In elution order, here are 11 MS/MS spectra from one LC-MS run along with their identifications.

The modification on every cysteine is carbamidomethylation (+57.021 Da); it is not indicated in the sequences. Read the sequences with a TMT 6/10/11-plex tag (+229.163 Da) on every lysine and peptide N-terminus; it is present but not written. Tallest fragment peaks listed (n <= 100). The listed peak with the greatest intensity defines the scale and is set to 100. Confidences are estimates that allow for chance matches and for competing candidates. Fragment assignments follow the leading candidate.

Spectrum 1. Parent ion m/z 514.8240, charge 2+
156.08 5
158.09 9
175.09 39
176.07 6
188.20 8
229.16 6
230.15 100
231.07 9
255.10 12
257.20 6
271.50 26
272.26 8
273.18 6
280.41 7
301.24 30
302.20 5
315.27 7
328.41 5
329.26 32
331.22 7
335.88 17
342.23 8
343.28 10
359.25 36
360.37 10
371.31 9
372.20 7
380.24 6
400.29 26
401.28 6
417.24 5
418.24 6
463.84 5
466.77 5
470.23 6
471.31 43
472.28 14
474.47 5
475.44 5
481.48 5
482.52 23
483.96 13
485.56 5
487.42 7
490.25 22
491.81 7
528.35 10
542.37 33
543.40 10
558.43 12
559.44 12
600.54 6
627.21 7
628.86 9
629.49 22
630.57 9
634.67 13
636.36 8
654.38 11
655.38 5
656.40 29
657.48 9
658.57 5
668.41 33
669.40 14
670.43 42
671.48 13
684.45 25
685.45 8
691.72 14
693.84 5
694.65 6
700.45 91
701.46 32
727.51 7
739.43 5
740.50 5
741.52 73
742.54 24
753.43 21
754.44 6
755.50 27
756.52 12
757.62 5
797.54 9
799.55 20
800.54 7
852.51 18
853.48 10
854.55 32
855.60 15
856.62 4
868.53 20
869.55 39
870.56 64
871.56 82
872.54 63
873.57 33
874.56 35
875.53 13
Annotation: 175.09 (y1) | 359.25 (y3) | 487.42 (y4) | 558.43 (y5) | 629.49 (y6) | 700.45 (y7) | 329.26 (b1) | 400.29 (b2) | 471.31 (b3) | 542.37 (b4) | 670.43 (b5) | 741.52 (b6) | 854.55 (b7) | 158.09 (y1-NH3) | 342.23 (y3-NH3) | 301.24 (a1) | 360.37 (y3 13C) | 401.28 (b2 13C) | 472.28 (b3 13C) | 543.40 (b4 13C) | 630.57 (y6 13C) | 671.48 (b5 13C) | 701.46 (y7 13C) | 742.54 (b6 13C) | 855.60 (b7 13C)
Match: VAAAQAIR, probability 0.99
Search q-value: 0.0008

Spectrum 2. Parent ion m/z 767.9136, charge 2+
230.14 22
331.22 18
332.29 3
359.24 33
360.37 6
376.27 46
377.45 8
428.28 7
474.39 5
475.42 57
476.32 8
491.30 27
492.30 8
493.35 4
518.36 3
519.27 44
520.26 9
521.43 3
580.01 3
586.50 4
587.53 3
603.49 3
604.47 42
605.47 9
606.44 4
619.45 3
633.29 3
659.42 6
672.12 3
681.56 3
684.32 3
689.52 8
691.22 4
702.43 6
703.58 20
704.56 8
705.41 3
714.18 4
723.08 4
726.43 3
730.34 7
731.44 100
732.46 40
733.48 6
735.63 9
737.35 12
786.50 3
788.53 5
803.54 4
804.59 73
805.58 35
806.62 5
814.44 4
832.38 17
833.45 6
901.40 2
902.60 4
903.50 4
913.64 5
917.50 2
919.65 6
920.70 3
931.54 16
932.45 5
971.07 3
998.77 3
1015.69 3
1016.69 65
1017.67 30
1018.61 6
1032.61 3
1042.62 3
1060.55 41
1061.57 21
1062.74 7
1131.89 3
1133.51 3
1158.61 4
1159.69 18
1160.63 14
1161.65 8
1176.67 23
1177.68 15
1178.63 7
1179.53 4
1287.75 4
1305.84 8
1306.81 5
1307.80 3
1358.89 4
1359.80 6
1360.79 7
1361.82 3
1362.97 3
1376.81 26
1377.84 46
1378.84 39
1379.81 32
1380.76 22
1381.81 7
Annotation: 376.27 (y1) | 475.42 (y2) | 604.47 (y3) | 703.58 (y4) | 804.59 (y5) | 919.65 (y6) | 1016.69 (y7) | 1176.67 (y8) | 359.24 (b1) | 519.27 (b2) | 731.44 (b4) | 832.38 (b5) | 931.54 (b6) | 1060.55 (b7) | 586.50 (y3-H2O) | 786.50 (y5-H2O) | 902.60 (y6-NH3) | 1158.61 (y8-H2O) | 814.44 (b5-H2O) | 1042.62 (b7-H2O) | 331.22 (a1) | 491.30 (a2) | 903.50 (a6) | 1032.61 (a7) | 1159.69 (b8 or y8-NH3) | 360.37 (b1 13C) | 377.45 (y1 13C) | 476.32 (y2 13C) | 520.26 (b2 13C) | 605.47 (y3 13C) | 704.56 (y4 13C) | 732.46 (b4 13C) | 805.58 (y5 13C) | 833.45 (b5 13C) | 920.70 (y6 13C) | 932.45 (b6 13C) | 1017.67 (y7 13C) | 1061.57 (b7 13C) | 1177.68 (y8 13C)
Match: ECPDTVEVK, probability 0.99
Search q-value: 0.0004

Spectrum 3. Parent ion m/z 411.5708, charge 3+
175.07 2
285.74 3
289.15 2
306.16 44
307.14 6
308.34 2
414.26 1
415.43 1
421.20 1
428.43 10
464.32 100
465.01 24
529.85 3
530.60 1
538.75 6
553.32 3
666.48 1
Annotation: 306.16 (y2) | 414.26 (b2) | 285.74 (b3++) | 464.32 (b6++) | 529.85 (b7++) | 289.15 (y2-NH3) | 553.32 (b3-NH3)
Match: ALRLEDMR, probability 0.99
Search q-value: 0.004

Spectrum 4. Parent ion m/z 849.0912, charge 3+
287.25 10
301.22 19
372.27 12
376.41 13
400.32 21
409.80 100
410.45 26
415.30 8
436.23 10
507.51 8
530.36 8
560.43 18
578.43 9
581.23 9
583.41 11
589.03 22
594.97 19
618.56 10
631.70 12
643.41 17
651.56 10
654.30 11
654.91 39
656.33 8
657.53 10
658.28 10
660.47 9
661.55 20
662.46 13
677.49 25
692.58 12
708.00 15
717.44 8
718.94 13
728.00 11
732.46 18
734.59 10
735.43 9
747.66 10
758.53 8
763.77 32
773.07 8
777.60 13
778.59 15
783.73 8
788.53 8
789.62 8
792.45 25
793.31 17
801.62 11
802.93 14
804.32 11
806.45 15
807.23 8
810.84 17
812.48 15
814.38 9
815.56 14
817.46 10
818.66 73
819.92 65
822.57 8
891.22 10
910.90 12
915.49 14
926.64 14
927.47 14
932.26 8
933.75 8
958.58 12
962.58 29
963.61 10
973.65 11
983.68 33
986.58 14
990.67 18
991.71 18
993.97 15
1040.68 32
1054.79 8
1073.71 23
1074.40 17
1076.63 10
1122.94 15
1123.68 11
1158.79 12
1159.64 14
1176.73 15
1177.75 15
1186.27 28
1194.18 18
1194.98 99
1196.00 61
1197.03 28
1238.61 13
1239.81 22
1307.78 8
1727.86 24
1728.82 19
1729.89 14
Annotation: 818.66 (y5) | 409.80 (y5++) | 933.75 (y6) | 990.67 (y7) | 1176.73 (y8) | 589.03 (y8++) | 1307.78 (y9) | 718.94 (y10++) | 792.45 (y11++) | 1073.71 (y16++) | 301.22 (b1) | 400.32 (b2) | 560.43 (b3) | 732.46 (b5) | 962.58 (b7) | 1238.61 (b9) | 778.59 (b11++) | 1727.86 (b13) | 1186.27 (b17++) | 973.65 (y7-NH3) | 1159.64 (y8-NH3) | 815.56 (b6-H2O) | 963.61 (b7 13C) | 1728.82 (b13 13C)
Match: AVCATTEFEMWGDGKQTR, probability 0.99
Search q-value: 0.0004

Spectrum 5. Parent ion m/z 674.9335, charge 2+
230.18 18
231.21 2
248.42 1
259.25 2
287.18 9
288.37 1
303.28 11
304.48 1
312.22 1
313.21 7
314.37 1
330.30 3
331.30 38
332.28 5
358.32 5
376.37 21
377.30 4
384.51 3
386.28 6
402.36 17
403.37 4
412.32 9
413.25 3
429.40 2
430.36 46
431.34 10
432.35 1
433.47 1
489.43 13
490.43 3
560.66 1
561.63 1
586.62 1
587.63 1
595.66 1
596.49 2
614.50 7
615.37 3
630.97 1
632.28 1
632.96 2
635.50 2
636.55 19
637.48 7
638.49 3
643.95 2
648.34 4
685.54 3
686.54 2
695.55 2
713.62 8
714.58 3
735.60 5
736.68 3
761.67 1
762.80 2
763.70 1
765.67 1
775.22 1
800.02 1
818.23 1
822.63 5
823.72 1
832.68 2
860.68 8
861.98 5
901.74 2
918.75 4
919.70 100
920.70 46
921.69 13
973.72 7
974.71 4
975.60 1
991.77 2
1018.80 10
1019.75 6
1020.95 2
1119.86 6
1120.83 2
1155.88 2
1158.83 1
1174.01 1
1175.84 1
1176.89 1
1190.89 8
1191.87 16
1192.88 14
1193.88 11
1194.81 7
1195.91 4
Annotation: 376.37 (y1) | 489.43 (y2) | 636.55 (y3) | 735.60 (y4) | 822.63 (y5) | 919.70 (y6) | 1018.80 (y7) | 331.30 (b1) | 430.36 (b2) | 614.50 (b4) | 713.62 (b5) | 860.68 (b6) | 973.72 (b7) | 358.32 (y1-H2O) | 412.32 (b2-H2O) | 596.49 (b4-H2O) | 695.55 (b5-H2O) | 303.28 (a1) | 402.36 (a2) | 685.54 (a5) | 832.68 (a6) | 377.30 (y1 13C) | 413.25 (b2-H2O 13C) | 431.34 (b2 13C) | 490.43 (y2 13C) | 615.37 (b4 13C) | 637.48 (y3 13C) | 714.58 (b5 13C) | 736.68 (y4 13C) | 823.72 (y5 13C) | 920.70 (y6 13C) | 974.71 (b7 13C) | 1019.75 (y7 13C)
Match: TVPSVFIK, probability 0.99
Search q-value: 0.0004

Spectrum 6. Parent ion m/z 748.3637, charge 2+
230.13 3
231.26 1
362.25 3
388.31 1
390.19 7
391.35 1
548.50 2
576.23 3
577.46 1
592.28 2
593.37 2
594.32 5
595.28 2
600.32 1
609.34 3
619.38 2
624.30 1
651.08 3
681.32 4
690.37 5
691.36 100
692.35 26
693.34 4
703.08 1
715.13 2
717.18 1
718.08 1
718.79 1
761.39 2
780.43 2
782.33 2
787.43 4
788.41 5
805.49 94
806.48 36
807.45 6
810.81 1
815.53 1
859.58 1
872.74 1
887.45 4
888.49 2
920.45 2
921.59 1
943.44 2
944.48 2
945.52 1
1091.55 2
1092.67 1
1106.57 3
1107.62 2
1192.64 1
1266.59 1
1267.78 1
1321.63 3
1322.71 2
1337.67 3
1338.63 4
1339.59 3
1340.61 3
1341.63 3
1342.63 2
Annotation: 609.34 (y5) | 805.49 (y7) | 1106.57 (y9) | 390.19 (b1) | 576.23 (b2) | 691.36 (b3) | 887.45 (b5) | 944.48 (b6) | 1091.55 (b7) | 1192.64 (b8) | 1321.63 (b9) | 690.37 (y6-H2O) | 787.43 (y7-H2O) | 362.25 (a1) | 391.35 (b1 13C) | 692.35 (b3 13C) | 806.48 (y7 13C) | 888.49 (b5 13C) | 945.52 (b6 13C) | 1092.67 (b7 13C) | 1107.62 (y9 13C) | 1322.71 (b9 13C)
Match: CWDPVGFTER, probability 0.99
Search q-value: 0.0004

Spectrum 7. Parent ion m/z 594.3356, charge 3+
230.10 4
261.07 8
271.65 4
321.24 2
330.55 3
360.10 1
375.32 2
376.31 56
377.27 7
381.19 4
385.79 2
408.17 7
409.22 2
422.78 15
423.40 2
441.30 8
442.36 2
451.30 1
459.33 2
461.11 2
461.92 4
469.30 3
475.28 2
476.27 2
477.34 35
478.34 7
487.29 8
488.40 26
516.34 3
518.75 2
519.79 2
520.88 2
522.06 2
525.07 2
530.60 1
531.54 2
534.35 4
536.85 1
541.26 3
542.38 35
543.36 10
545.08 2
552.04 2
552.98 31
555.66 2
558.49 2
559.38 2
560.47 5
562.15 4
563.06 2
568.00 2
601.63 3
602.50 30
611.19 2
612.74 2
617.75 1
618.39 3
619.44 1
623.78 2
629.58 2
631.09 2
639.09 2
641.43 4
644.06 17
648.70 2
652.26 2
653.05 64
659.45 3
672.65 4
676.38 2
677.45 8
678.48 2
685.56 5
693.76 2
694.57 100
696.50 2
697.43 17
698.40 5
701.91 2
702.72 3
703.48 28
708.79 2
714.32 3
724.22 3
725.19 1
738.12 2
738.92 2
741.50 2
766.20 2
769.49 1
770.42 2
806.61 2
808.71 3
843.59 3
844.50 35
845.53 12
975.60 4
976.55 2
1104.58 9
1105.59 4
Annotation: 376.31 (y1) | 477.34 (y2) | 677.45 (y4) | 806.61 (y5) | 487.29 (b3) | 697.43 (b5) | 844.50 (b6) | 422.78 (b6++) | 975.60 (b7) | 488.40 (b7++) | 1104.58 (b8) | 552.98 (b8++) | 602.50 (b9++) | 653.05 (b10++) | 659.45 (y4-H2O) | 644.06 (b10-H2O++) | 694.57 (b11-H2O++) | 703.48 (b11++ or y10-H2O++) | 377.27 (y1 13C) | 478.34 (y2 13C) | 678.48 (y4 13C) | 698.40 (b5 13C) | 845.53 (b6 13C) | 976.55 (b7 13C) | 1105.59 (b8 13C)
Match: AGEPLFMEVTTK, probability 0.99
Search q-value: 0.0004

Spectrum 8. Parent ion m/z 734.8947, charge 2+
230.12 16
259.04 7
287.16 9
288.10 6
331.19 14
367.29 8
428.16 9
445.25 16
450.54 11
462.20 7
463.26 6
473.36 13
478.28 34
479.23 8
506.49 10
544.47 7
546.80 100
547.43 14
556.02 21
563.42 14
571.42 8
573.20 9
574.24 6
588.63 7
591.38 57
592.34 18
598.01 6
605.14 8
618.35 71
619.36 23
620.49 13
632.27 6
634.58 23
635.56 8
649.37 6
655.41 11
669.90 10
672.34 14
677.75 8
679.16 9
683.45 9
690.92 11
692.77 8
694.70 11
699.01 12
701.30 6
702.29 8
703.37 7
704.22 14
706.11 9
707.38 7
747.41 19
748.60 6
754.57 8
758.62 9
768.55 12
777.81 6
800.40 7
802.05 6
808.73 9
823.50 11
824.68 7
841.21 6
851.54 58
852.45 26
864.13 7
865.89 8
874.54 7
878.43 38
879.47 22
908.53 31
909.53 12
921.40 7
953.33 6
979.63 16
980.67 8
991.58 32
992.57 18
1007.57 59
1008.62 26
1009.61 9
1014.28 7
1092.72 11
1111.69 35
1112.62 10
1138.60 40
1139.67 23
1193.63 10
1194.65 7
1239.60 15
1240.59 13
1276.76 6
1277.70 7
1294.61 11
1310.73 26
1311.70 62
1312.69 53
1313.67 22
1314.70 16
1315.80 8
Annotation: 462.20 (y3) | 618.35 (y5) | 747.41 (y6) | 878.43 (y7) | 991.58 (y8) | 1138.60 (y9) | 331.19 (b1) | 478.28 (b2) | 591.38 (b3) | 851.54 (b5) | 908.53 (b6) | 1007.57 (b7) | 1193.63 (b8) | 1294.61 (b9) | 445.25 (y3-NH3) | 1276.76 (b9-H2O) | 1277.70 (b9-NH3) | 563.42 (a3) | 823.50 (a5) | 479.23 (b2 13C) | 592.34 (b3 13C) | 619.36 (y5 13C) | 748.60 (y6 13C) | 852.45 (b5 13C) | 879.47 (y7 13C) | 909.53 (b6 13C) | 992.57 (y8 13C) | 1008.62 (b7 13C) | 1139.67 (y9 13C) | 1194.65 (b8 13C)
Match: TFLMEGVWTR, probability 0.99
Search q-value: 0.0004

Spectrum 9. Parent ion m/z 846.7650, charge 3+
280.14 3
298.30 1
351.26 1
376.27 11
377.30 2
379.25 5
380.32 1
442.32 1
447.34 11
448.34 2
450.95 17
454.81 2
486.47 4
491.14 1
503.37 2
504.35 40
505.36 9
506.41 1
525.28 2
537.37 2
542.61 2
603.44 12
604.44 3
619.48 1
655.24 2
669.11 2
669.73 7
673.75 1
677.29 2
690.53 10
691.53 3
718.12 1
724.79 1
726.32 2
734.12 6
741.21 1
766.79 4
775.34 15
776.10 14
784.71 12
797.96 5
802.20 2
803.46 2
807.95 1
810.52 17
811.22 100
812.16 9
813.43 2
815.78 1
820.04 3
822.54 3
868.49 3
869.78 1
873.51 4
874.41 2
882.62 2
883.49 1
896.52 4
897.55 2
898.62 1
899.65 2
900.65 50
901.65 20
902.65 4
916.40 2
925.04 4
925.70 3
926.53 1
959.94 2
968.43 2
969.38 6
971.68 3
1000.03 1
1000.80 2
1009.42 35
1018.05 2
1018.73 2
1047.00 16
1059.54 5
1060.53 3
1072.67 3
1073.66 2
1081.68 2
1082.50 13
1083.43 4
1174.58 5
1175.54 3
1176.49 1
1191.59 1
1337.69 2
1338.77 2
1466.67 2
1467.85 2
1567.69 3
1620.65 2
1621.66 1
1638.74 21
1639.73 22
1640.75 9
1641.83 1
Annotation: 376.27 (y1) | 447.34 (y2) | 504.35 (y3) | 603.44 (y4) | 690.53 (y5) | 900.65 (y7) | 450.95 (y7++) | 971.68 (y8) | 1072.67 (y9) | 726.32 (b4) | 873.51 (b5) | 1059.54 (b7) | 1174.58 (b8) | 1337.69 (b9) | 1466.67 (b10) | 1567.69 (b11) | 784.71 (b11++) | 1638.74 (b12) | 820.04 (b12++) | 868.49 (b13++) | 925.04 (b14++) | 1082.50 (b18++) | 882.62 (y7-H2O) | 775.34 (b11-H2O++) | 811.22 (b12-H2O++) | 1009.42 (b16-H2O++) | 448.34 (y2 13C) | 505.36 (y3 13C) | 604.44 (y4 13C) | 691.53 (y5 13C) | 874.41 (b5 13C) | 883.49 (y7-H2O 13C) | 901.65 (y7 13C) | 1060.53 (b7 13C) | 1073.66 (y9 13C) | 1175.54 (b8 13C) | 1338.77 (b9 13C) | 1467.85 (b10 13C) | 1639.73 (b12 13C)
Match: FYDAFGEDYETAPLSVGAK, probability 0.99
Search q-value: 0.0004

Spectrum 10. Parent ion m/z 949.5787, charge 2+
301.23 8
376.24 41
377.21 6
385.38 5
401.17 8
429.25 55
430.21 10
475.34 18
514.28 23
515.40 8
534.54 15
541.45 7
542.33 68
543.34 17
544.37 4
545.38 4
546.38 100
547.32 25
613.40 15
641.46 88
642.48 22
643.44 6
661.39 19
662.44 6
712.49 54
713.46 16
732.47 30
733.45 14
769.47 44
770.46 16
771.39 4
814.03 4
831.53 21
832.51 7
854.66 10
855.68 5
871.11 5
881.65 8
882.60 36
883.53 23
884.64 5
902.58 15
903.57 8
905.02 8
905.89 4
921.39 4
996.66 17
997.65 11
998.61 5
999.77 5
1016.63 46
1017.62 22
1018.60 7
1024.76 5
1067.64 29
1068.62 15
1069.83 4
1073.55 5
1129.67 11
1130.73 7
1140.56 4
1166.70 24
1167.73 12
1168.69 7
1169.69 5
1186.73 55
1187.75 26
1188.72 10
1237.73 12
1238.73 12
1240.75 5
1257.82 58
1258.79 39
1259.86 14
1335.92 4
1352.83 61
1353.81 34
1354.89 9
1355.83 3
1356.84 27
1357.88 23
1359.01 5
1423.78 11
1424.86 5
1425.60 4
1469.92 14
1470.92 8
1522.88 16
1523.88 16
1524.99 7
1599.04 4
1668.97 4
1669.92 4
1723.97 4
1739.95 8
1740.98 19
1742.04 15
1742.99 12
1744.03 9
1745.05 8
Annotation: 376.24 (y1) | 475.34 (y2) | 546.38 (y3) | 661.39 (y4) | 732.47 (y5) | 831.53 (y6) | 902.58 (y7) | 1016.63 (y8) | 1129.67 (y9) | 1186.73 (y10) | 1257.82 (y11) | 1356.84 (y12) | 1469.92 (y13) | 301.23 (b1) | 429.25 (b2) | 542.33 (b3) | 641.46 (b4) | 712.49 (b5) | 769.47 (b6) | 882.60 (b7) | 996.66 (b8) | 1067.64 (b9) | 1166.70 (b10) | 1237.73 (b11) | 1352.83 (b12) | 1423.78 (b13) | 1522.88 (b14) | 1240.75 (y11-NH3) | 1335.92 (b12-NH3) | 401.17 (a2) | 514.28 (a3) | 613.40 (a4) | 377.21 (y1 13C) | 430.21 (b2 13C) | 543.34 (b3 13C) | 547.32 (y3 13C) | 642.48 (b4 13C) | 662.44 (y4 13C) | 713.46 (b5 13C) | 733.45 (y5 13C) | 770.46 (b6 13C) | 832.51 (y6 13C) | 883.53 (b7 13C) | 903.57 (y7 13C) | 997.65 (b8 13C) | 1017.62 (y8 13C) | 1068.62 (b9 13C) | 1130.73 (y9 13C) | 1167.73 (b10 13C) | 1187.75 (y10 13C) | 1238.73 (b11 13C) | 1258.79 (y11 13C) | 1353.81 (b12 13C) | 1357.88 (y12 13C) | 1424.86 (b13 13C) | 1470.92 (y13 13C) | 1523.88 (b14 13C)
Match: AQLVAGINAVADAVK, probability 0.99
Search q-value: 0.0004

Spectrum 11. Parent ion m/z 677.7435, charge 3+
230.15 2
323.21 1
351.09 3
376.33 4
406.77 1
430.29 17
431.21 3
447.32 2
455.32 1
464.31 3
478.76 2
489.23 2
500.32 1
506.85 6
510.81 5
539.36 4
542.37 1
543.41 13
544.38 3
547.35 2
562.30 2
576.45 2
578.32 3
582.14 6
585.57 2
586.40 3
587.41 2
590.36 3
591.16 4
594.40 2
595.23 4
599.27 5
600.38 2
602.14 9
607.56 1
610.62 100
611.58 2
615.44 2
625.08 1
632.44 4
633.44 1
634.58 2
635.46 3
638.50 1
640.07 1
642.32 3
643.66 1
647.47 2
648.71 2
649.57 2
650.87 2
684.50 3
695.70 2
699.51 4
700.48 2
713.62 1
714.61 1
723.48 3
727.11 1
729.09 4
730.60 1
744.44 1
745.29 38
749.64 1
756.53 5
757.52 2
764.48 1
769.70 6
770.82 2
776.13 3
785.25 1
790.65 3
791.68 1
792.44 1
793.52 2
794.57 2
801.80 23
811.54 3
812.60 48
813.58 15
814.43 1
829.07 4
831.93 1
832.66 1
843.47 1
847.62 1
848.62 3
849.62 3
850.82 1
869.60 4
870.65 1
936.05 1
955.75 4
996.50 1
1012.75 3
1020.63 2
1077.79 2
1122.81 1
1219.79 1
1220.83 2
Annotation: 430.29 (y4) | 543.41 (y5) | 756.53 (y7) | 869.60 (y8) | 610.62 (y12++) | 723.48 (y14++) | 586.40 (b4) | 699.51 (b5) | 812.60 (b6) | 745.29 (b13++) | 801.80 (b14++) | 602.14 (y12-NH3++) | 431.21 (y4 13C) | 544.38 (y5 13C) | 700.48 (b5 13C) | 757.52 (y7 13C) | 813.58 (b6 13C) | 870.65 (y8 13C)
Match: LADGLLPPGVLNVIPASR, probability 0.99
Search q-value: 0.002

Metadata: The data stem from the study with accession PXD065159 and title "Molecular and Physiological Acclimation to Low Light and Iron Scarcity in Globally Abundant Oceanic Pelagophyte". This sample is of Pelagomonas calceolata origin. Experimental condition: strain: CCMP1756; material: cells; medium: Aquil synthetic seawater; mixed conditions: iron replete, deplete and resupply at high and low light, day and night, plus pooled reference; fraction: 9. Cleaved with trypsin. Measured on LTQ Orbitrap Velos (CID). Fragment tolerance: 0.5 m/z.